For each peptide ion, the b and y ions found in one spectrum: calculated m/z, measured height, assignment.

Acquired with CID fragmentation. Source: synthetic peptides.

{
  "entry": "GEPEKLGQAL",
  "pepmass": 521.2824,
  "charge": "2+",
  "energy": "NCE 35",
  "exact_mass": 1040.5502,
  "ions": [[428.250, 100, "y8++"], [855.493, 6, "y8+"], [455.735, 2, "b9++"], [187.071, 1, "b2+"]]
}

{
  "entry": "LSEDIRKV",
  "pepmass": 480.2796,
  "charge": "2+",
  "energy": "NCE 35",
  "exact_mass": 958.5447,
  "ions": [[423.738, 100, "y7++"], [759.436, 36, "y6+"], [380.222, 32, "y6++"], [630.393, 29, "y5+"], [515.366, 28, "y4+"], [421.740, 17, "b7++"], [846.468, 15, "y7+"], [201.123, 14, "b2+"], [445.193, 14, "b4+"], [402.282, 12, "y3+"], [714.378, 6, "b6+"], [315.700, 5, "y5++"], [246.181, 4, "y2+"], [842.473, 4, "b7+"], [330.166, 3, "b3+"], [258.187, 1, "y4++"], [357.693, 1, "b6++"], [558.277, 1, "b5+"]]
}

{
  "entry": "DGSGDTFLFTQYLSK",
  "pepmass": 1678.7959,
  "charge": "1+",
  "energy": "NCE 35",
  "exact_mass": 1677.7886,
  "ions": [[1563.769, 100, "y14+"], [1247.667, 42, "y10+"], [886.467, 18, "y7+"], [739.398, 17, "y6+"], [1332.574, 13, "b12+"], [999.551, 9, "y8+"], [1146.619, 7, "y9+"], [1506.747, 7, "y13+"], [940.405, 6, "b9+"], [1419.715, 6, "y12+"], [1445.658, 6, "b13+"], [638.351, 5, "y5+"], [793.336, 5, "b8+"], [1169.511, 4, "b11+"], [1041.452, 3, "b10+"], [1362.694, 3, "y11+"], [1532.690, 3, "b14+"], [510.292, 2, "y4+"], [680.252, 2, "b7+"]]
}

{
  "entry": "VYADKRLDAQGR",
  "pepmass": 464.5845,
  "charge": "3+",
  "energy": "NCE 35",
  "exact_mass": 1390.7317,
  "ions": [[565.307, 100, "y10++"], [472.275, 51, "y8++"], [646.839, 34, "y11++"], [263.139, 8, "b2+"], [529.789, 7, "y9++"], [449.203, 4, "b4+"], [481.259, 3, "b8++"], [408.228, 2, "y7++"], [334.176, 1, "b3+"]]
}

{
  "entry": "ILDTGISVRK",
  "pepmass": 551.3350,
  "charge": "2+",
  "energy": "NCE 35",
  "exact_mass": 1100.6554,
  "ions": [[875.495, 100, "y8+"], [438.251, 85, "y8++"], [494.793, 69, "y9++"], [489.314, 59, "y4+"], [760.468, 57, "y7+"], [380.737, 48, "y7++"], [659.420, 45, "y6+"], [342.202, 23, "b3+"], [227.175, 22, "b2+"], [602.398, 20, "y5+"], [500.271, 16, "b5+"], [955.557, 11, "b9+"], [443.250, 10, "b4+"], [402.282, 9, "y3+"], [330.214, 8, "y6++"], [613.356, 8, "b6+"], [988.579, 7, "y9+"], [303.214, 6, "y2+"], [478.282, 3, "b9++"], [700.388, 3, "b7+"], [301.703, 1, "y5++"]]
}

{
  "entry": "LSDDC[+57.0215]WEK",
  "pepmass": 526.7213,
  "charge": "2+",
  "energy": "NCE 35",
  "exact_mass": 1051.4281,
  "ions": [[852.319, 100, "y6+"], [939.351, 54, "y7+"], [201.123, 18, "b2+"], [737.292, 18, "y5+"], [622.265, 15, "y4+"], [906.330, 10, "b7+"], [431.177, 8, "b4+"], [470.179, 6, "y7++"], [462.235, 5, "y3+"], [276.155, 3, "y2+"], [316.150, 3, "b3+"], [426.663, 3, "y6++"], [591.208, 3, "b5+"], [777.287, 3, "b6+"]]
}

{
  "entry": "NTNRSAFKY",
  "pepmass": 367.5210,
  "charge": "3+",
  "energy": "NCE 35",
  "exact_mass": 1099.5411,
  "ions": [[443.233, 100, "y7++"], [460.241, 33, "b8++"], [457.245, 27, "y3+"], [493.756, 27, "y8++"], [182.081, 13, "y1+"], [216.098, 13, "b2+"], [330.141, 13, "b3+"], [322.659, 7, "b6++"]]
}

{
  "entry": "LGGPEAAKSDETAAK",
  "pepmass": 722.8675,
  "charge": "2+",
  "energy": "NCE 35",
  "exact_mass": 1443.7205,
  "ions": [[637.815, 100, "y13++"], [920.468, 74, "y9+"], [609.304, 53, "y12++"], [849.431, 52, "y8+"], [991.505, 43, "y10+"], [666.326, 37, "y14++"], [519.277, 34, "y5+"], [926.458, 32, "b10+"], [1298.622, 24, "b14+"], [390.235, 22, "y4+"], [1055.500, 18, "b11+"], [596.304, 16, "b7+"], [1227.585, 15, "b13+"], [525.267, 12, "b6+"], [634.304, 11, "y6+"], [614.296, 7, "b13++"], [289.187, 6, "y3+"], [496.256, 6, "y10++"], [1156.548, 6, "b12+"], [218.150, 5, "y2+"], [454.230, 5, "b5+"], [560.778, 5, "y11++"], [1120.548, 5, "y11+"], [578.778, 4, "b12++"], [811.431, 4, "b9+"], [649.815, 2, "b14++"], [1217.601, 2, "y12+"], [460.738, 1, "y9++"], [1274.622, 1, "y13+"]]
}

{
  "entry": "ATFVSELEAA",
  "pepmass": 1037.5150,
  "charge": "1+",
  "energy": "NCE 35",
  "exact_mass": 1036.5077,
  "ions": [[948.467, 100, "b9+"], [877.430, 58, "b8+"], [748.388, 17, "b7+"], [635.304, 7, "b6+"], [619.293, 5, "y6+"], [532.261, 2, "y5+"], [718.362, 2, "y7+"], [865.430, 2, "y8+"], [419.229, 1, "b4+"]]
}

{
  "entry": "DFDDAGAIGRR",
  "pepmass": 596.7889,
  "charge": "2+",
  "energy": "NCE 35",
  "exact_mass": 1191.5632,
  "ions": [[539.275, 100, "y10++"], [350.714, 79, "y7++"], [408.228, 46, "y8++"], [465.741, 4, "y9++"], [1018.459, 4, "b10+"], [315.196, 3, "y6++"], [388.242, 3, "y3+"], [263.103, 2, "b2+"], [378.130, 2, "b3+"], [501.326, 2, "y4+"], [692.252, 2, "b7+"], [175.119, 1, "y1+"], [286.685, 1, "y5++"], [493.157, 1, "b4+"], [629.384, 1, "y6+"]]
}

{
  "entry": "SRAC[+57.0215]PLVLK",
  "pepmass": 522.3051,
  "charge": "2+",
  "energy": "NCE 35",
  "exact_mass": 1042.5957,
  "ions": [[784.413, 100, "b7+"], [897.497, 55, "b8+"], [260.197, 30, "y2+"], [685.345, 27, "b6+"], [392.710, 26, "b7++"], [343.176, 17, "b6++"], [475.208, 10, "b4+"], [800.470, 10, "y7+"], [359.265, 7, "y3+"], [449.252, 6, "b8++"], [569.402, 6, "y5+"], [244.140, 4, "b2+"], [286.634, 4, "b5++"], [478.789, 2, "y8++"], [729.433, 2, "y6+"], [400.739, 1, "y7++"], [472.349, 1, "y4+"]]
}

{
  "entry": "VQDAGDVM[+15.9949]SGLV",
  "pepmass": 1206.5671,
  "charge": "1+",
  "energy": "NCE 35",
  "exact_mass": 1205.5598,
  "ions": [[1089.488, 100, "b11+"], [832.351, 22, "b8+"], [979.440, 18, "y10+"], [685.315, 16, "b7+"], [976.404, 14, "b10+"], [864.413, 11, "y9+"], [919.383, 10, "b9+"], [522.259, 9, "y5+"], [621.328, 9, "y6+"], [793.376, 7, "y8+"], [586.247, 5, "b6+"], [1107.499, 5, "y11+"]]
}

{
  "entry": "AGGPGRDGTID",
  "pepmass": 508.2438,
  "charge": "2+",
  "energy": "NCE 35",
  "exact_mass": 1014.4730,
  "ions": [[441.725, 100, "b10++"], [444.215, 69, "y9++"], [415.704, 59, "y8++"], [769.359, 52, "b9+"], [496.263, 40, "b6+"], [472.725, 26, "y10++"], [247.129, 15, "y2+"], [611.290, 12, "b7+"], [385.183, 9, "b9++"], [882.443, 9, "b10+"], [668.311, 7, "b8+"], [887.422, 7, "y9+"], [733.348, 6, "y7+"], [830.400, 6, "y8+"], [340.162, 3, "b5+"], [405.198, 3, "y4+"], [348.177, 2, "y3+"], [367.177, 2, "y7++"], [520.225, 2, "y5+"], [676.326, 2, "y6+"], [186.087, 1, "b3+"], [248.635, 1, "b6++"]]
}